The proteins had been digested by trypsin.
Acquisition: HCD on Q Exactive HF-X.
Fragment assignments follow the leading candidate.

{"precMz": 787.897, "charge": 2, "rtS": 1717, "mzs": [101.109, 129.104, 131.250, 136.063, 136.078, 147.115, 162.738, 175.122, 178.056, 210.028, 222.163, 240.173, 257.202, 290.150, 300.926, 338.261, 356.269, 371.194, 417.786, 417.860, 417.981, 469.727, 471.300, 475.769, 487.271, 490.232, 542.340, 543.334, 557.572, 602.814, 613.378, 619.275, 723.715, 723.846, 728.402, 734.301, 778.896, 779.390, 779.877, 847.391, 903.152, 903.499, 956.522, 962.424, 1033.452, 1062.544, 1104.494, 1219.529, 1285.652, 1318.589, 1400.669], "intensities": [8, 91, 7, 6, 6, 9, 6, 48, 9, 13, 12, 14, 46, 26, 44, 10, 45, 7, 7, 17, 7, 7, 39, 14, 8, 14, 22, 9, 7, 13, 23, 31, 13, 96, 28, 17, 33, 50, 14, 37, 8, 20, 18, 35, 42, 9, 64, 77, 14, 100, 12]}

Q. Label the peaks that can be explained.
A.
* 1318.589 = y12+
* 723.846 = y13++
* 1219.529 = y11+
* 1104.494 = y10+
* 779.390 = p-NH3++
* 175.122 = y1+
* 257.202 = b2+
* 356.269 = b3+
* 1033.452 = y9+
* 471.300 = b4+
* 847.391 = y7+
* 962.424 = y8+
* 778.896 = p-H2O++
* 619.275 = y5+
* 728.402 = b7+
* 290.150 = y2+
* 613.378 = b6+
* 542.340 = b5+
* 956.522 = b9+
* 734.301 = y6+
* 1285.652 = b12+
* 490.232 = y4+
* 240.173 = b2-NH3+
* 1400.669 = b13+
* 338.261 = b3-H2O+
* 101.109 = a1+

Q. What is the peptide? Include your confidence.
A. KKVDAADIDEAEDR, 99%

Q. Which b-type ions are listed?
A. b2, b3, b4, b5, b6, b7, b9, b12 and b13.

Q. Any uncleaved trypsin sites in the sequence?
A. Cleavage was missed after K1 and K2, for a total of 2.

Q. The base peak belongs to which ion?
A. Ion y12+ is the peak at m/z 1318.589: the last 12 residues (VDAADIDEAEDR), charge 1+.